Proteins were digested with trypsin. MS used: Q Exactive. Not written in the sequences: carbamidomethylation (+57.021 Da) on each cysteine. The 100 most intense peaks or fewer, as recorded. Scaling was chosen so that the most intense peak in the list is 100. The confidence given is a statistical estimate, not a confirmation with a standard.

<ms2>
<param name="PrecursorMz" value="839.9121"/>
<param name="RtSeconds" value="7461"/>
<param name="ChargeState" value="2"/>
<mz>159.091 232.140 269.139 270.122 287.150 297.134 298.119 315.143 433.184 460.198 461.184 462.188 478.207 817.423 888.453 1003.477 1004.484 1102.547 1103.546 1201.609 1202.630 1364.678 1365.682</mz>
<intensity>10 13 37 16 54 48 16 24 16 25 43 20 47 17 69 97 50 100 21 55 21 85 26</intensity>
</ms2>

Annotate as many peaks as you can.
y2 = 232.140 | y7 = 817.423 | y8 = 888.453 | y9 = 1003.477 | y10 = 1102.547 | y11 = 1201.609 | y12 = 1364.678 | b2 = 315.143 | b3 = 478.207 | b2-H2O = 297.134 | b2-NH3 = 298.119 | b3-H2O = 460.198 | b3-NH3 = 461.184 | a2 = 287.150 | Imm-W = 159.091 | b3-NH3 isotope = 462.188 | y9 isotope = 1004.484 | y10 isotope = 1103.546 | y12 isotope = 1365.682

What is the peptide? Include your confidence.
QWYVVDAENQTLGR 99%

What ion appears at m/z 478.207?
m/z 478.207 represents b3, namely the first 3 residues (QWY), charge 1+.

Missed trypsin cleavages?
The peptide contains none.

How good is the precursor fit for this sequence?
theoretical_mz=839.9128; error=-0.9 ppm.

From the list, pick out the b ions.
b2 and b3.